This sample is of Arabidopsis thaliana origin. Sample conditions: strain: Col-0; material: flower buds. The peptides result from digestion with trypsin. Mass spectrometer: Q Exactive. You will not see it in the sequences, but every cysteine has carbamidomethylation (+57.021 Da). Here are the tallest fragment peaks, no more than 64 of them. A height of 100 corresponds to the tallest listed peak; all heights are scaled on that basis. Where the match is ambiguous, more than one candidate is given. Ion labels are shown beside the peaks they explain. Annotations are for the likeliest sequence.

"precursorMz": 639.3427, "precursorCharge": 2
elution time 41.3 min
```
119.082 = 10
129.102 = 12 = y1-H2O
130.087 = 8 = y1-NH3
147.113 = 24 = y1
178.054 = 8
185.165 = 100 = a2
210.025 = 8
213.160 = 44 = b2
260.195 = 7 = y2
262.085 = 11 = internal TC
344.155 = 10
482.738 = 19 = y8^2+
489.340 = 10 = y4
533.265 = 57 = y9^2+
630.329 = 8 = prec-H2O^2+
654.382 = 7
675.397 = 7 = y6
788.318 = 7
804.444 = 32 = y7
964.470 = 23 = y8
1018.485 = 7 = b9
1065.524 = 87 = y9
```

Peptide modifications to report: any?
None to report.

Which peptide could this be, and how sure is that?
LVTCEADKTIK (0.99)

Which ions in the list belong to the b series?
b2 and b9.